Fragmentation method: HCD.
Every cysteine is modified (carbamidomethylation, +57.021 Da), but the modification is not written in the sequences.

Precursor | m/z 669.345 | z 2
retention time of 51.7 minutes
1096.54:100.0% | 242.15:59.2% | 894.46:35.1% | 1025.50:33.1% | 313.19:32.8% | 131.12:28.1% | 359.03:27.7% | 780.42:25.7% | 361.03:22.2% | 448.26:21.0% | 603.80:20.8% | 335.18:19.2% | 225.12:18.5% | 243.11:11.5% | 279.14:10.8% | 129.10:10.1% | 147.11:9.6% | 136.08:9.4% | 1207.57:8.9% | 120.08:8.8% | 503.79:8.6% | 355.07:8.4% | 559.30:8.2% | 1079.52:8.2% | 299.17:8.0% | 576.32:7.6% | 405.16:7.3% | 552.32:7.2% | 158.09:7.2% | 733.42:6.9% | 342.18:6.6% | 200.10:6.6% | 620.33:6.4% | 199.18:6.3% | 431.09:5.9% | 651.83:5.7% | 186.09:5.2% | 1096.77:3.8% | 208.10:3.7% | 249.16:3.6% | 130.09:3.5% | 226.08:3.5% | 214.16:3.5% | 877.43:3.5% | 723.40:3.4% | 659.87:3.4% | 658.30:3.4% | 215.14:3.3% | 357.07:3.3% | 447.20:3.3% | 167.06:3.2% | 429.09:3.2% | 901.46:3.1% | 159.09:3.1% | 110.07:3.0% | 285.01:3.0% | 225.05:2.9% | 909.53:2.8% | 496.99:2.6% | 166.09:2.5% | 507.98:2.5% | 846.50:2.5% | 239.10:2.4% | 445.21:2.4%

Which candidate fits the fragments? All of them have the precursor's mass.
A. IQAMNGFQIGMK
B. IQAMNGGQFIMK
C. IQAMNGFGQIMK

A fits best. Matched ions (b and y): 11 for A, 8 for B and 9 for C.

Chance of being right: 0.99
Ions assigned: {"y10": 1096.54, "b2": 242.15, "y8": 894.46, "y9": 1025.50, "b3": 313.19, "y7": 780.42, "y4": 448.26, "y3": 335.18, "b2-NH3": 225.12, "y1-H2O": 129.10, "y1": 147.11, "y11-NH3": 1207.57, "imm. F": 120.08, "y5-NH3": 559.30, "y10-NH3": 1079.52, "int. QIG": 299.17, "y5": 576.32, "int. QA": 200.10, "y1-NH3": 130.09, "a2": 214.16, "y8-NH3": 877.43, "y6": 723.40, "int. NGFQ": 447.20}